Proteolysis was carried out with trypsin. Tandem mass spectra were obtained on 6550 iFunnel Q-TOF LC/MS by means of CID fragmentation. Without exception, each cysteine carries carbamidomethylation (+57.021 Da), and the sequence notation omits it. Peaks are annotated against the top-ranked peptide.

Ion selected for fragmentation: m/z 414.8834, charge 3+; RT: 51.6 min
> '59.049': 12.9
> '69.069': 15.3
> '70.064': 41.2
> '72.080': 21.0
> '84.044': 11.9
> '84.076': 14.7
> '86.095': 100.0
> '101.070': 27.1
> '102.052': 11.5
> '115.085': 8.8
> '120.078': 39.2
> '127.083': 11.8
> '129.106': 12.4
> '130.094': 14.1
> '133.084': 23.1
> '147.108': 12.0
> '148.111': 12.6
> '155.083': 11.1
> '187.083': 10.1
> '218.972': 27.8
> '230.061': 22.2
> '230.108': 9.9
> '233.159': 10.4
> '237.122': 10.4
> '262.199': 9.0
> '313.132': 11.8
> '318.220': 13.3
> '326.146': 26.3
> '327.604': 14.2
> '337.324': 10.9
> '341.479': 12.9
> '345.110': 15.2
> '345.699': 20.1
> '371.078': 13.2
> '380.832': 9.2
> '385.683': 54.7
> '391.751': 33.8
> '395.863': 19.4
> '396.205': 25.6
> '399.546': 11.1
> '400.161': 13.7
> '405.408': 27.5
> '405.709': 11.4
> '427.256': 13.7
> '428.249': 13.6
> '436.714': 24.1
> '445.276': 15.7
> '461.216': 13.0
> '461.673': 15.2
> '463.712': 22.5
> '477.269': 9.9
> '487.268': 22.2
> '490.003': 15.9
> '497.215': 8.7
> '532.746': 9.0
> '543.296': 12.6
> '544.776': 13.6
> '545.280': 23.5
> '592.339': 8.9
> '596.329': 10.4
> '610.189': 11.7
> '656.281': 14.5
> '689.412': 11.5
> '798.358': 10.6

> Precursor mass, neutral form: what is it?
In daltons, 1241.628, from (m/z − 1.00728) × 3.

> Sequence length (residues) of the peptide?
Residues: 11.

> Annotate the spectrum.
445.276 is y4, 592.339 is y5 +F, 689.412 is y6 +P, 487.268 is y8 2+ +HF, 544.776 is y9 2+ +D, 155.083 is b2 +GP, 326.146 is b6 2+, 798.358 is b7 +F, 463.712 is b8 2+ +Q, 428.249 is y4-NH3, 400.161 is DHF internal, 497.215 is PDHF internal, 543.296 is PFQGL internal, 70.064 is imm(P), 84.044 is imm(Q-NH3), 86.095 is imm(L/I), 101.070 is imm(Q), 120.078 is imm(F)

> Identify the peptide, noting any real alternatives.
GPDHFPFQGLK
Probability: 85%
Also possible: GPDHFPFQGIK (10%)